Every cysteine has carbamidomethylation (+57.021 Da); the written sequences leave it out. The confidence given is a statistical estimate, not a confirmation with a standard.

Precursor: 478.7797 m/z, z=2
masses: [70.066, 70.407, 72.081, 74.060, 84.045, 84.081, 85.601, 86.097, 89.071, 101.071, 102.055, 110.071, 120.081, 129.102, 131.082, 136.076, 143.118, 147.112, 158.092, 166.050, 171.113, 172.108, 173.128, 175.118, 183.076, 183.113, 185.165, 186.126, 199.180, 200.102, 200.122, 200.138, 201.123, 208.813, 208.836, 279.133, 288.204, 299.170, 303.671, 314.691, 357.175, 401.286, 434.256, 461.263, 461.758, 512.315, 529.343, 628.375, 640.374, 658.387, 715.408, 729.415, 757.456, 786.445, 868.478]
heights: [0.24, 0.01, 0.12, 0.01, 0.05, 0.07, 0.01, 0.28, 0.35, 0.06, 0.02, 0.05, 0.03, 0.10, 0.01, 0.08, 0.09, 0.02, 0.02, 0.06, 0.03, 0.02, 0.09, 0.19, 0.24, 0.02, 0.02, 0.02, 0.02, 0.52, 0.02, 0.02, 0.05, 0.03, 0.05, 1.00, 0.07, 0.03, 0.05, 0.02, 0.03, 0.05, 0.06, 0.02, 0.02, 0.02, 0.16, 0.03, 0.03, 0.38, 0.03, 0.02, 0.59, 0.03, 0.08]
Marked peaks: y1 at 175.12; y2 at 288.20; y3 at 401.29; y4 at 529.34; y5 at 658.39; y6 at 757.46; b2 at 200.10; b3 at 299.17; y1-17 at 158.09; y4-17 at 512.32; y5-18 at 640.37; y7-18^2 at 434.26; b2-17 at 183.08; a2 at 172.11; int QVE at 357.18; imm(V) at 72.08; imm(E-18) at 84.05; imm(L/I) at 86.10; imm(Q) at 101.07; imm(E) at 102.06
Ranking: {"AQVEQILR": "99%"}
Modifications: none | Chemical formula: C41H73N13O13 | Mass error: -0.2 ppm | Bonds covered: 6 of 7 | Precursor neutral mass: 955.545 Da | Stretches of unproven order: A1-Q2

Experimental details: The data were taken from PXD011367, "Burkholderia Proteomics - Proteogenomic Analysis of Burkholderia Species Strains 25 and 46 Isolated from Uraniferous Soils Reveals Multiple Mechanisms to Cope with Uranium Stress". The biological source of the sample is Burkholderia sp. H5.7(2011). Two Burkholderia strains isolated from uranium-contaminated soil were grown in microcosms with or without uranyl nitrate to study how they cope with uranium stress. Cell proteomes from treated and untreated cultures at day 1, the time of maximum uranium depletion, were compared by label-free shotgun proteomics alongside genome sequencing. Sample conditions: strain: SRS-46; genome: SAMN08567954; material: cells; treatment: uranyl nitrate; dose: 1000 µM uranium; time: 1 day; medium: 4 M medium with 0.04% yeast extract. Cleavage enzyme: trypsin. Instrument: Q Exactive.